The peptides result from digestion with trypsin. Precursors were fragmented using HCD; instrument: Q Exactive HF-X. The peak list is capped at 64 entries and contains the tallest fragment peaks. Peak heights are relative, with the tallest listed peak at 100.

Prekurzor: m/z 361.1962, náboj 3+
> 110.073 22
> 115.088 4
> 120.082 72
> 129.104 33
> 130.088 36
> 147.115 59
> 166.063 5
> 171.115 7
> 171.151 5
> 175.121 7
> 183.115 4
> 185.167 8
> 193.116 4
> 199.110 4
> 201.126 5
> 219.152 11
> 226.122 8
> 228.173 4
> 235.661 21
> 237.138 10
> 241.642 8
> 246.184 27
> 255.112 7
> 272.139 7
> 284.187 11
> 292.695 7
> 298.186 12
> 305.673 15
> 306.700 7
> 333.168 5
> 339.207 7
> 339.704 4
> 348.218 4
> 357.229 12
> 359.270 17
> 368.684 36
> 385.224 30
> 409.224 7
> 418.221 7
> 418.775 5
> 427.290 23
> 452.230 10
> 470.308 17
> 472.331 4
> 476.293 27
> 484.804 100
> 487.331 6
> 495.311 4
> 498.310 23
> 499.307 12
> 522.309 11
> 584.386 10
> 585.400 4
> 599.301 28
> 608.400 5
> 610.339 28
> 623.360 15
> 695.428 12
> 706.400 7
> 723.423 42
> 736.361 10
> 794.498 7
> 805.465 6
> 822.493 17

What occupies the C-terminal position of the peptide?
Arginine, symbol R.

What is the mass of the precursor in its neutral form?
1080.567 Da. Working: subtract the proton mass 1.00728 from the m/z, then multiply by 3.

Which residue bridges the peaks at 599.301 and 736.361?
The two peaks differ by 137.060; this matches histidine (H), residue mass 137.059.

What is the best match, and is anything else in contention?
FVVHFYNR 0.99

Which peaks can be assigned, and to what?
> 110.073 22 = immonium H
> 115.088 4 = none
> 120.082 72 = immonium F
> 129.104 33 = none
> 130.088 36 = none
> 147.115 59 = none
> 166.063 5 = none
> 171.115 7 = none
> 171.151 5 = none
> 175.121 7 = y1
> 183.115 4 = none
> 185.167 8 = none
> 193.116 4 = none
> 199.110 4 = none
> 201.126 5 = none
> 219.152 11 = a2
> 226.122 8 = none
> 228.173 4 = none
> 235.661 21 = none
> 237.138 10 = none
> 241.642 8 = none
> 246.184 27 = none
> 255.112 7 = none
> 272.139 7 = y2-17
> 284.187 11 = none
> 292.695 7 = none
> 298.186 12 = none
> 305.673 15 = none
> 306.700 7 = none
> 333.168 5 = none
> 339.207 7 = none
> 339.704 4 = none
> 348.218 4 = none
> 357.229 12 = none
> 359.270 17 = none
> 368.684 36 = y5(2+)
> 385.224 30 = none
> 409.224 7 = none
> 418.221 7 = y6(2+)
> 418.775 5 = none
> 427.290 23 = none
> 452.230 10 = y3
> 470.308 17 = none
> 472.331 4 = none
> 476.293 27 = none
> 484.804 100 = none
> 487.331 6 = none
> 495.311 4 = none
> 498.310 23 = none
> 499.307 12 = none
> 522.309 11 = none
> 584.386 10 = none
> 585.400 4 = none
> 599.301 28 = y4
> 608.400 5 = none
> 610.339 28 = none
> 623.360 15 = none
> 695.428 12 = none
> 706.400 7 = none
> 723.423 42 = none
> 736.361 10 = y5
> 794.498 7 = none
> 805.465 6 = none
> 822.493 17 = none

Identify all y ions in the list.
y1, y3, y4, y5 and y6.

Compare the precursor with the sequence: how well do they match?
Computed m/z 361.1908, giving +15.0 ppm error.